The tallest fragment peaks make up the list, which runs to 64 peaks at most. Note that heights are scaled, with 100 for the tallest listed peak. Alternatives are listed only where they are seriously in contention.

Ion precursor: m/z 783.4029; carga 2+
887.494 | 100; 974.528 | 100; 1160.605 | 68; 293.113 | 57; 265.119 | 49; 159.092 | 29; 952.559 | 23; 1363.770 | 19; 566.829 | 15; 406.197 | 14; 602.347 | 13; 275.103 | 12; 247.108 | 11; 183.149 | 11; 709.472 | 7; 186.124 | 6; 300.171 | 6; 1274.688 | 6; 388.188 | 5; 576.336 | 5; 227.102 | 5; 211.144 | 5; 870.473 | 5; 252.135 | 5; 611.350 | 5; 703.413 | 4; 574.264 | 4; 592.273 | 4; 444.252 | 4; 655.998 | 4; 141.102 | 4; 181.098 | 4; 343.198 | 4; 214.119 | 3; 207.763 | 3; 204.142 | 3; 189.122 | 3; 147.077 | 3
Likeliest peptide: EYLWSPSAARLVSS [highly likely]
PTMs: none
Chemical formula: C71H108N18O22
Matched intensity: 74%
Bond coverage: 5 of 13
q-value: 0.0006
Source protein: Neuropilin-2 (Nrp2, O35375)
Protein positions: 457-470
Organism: Mus musculus
Observed mass: 1564.791 Da
Order not fixed by the main ion series: E1-Y2, P6-S7, A8-S14
Identified fragments:
- y7, 703.41
- y9, 887.49
- y9 2+, 444.25
- y10, 974.53
- y11, 1160.61
- b2, 293.11
- b3, 406.20
- b4, 592.27
- y9-NH3, 870.47
- b2-H2O, 275.10
- b3-H2O, 388.19
- b4-H2O, 574.26
- a2, 265.12
- int. LW, 300.17
- W immonium, 159.09

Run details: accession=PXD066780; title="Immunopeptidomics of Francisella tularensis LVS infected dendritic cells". Measurement was carried out with no protease digestion. These spectra were measured on Q Exactive.